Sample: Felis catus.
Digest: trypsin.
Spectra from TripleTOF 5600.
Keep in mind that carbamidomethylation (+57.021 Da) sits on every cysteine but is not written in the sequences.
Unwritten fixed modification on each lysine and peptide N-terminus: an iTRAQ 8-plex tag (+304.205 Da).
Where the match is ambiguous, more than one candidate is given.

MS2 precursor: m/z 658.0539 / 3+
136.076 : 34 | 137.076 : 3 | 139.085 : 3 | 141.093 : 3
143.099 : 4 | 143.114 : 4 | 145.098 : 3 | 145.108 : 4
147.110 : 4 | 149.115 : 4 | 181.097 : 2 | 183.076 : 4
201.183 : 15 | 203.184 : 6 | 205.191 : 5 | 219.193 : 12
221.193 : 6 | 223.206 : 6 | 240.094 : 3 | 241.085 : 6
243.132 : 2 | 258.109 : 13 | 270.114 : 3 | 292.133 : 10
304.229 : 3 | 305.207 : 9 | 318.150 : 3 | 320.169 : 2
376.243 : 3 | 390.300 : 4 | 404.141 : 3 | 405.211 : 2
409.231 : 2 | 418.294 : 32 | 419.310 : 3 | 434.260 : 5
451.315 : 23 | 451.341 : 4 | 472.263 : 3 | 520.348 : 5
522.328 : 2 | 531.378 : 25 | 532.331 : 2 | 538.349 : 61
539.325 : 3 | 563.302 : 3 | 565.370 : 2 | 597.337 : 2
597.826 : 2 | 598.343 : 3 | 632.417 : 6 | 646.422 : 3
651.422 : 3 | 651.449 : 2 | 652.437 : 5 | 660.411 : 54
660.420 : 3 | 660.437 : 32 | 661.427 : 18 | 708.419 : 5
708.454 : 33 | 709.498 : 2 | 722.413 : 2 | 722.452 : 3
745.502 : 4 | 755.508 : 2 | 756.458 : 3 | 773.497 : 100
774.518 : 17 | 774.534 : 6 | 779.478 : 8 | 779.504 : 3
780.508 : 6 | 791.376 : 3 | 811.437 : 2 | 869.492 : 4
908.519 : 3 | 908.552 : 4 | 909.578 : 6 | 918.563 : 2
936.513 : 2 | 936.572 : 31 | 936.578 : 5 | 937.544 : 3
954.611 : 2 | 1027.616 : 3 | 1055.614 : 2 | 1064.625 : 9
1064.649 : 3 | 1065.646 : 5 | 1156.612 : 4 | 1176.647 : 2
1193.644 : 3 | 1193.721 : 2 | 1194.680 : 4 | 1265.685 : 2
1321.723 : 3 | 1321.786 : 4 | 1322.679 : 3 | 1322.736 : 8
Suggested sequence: LIELYQEAGISK - firm, 99%
Modifications: only the fixed ones
Molecular formula: C76[13C]14H150N20[15N]2O26
Calculated monoisotopic mass: 1971.1502 Da
Precursor mass error: -5.2 ppm
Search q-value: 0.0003
From protein: Transaldolase (TALDO1, A0ABI7W701)
Location: 125-136
Precursor neutral mass: 1971.140 Da
What each peak is:
mz,ion
773.497,b4
538.349,y2
136.076,imm(Y)
708.454,y4
418.294,b1
936.572,b5
531.378,b2
451.315,y1
258.109,int(QE)
1064.625,b6
779.478,y5
632.417,a3
390.300,a1
660.420,b3
908.519,y6
1321.723,b9
651.422,y3
1193.644,b7
243.132,int(IE)
405.211,int(LYQ)
755.508,b4-H2O
918.563,b5-H2O
1176.647,b7-NH3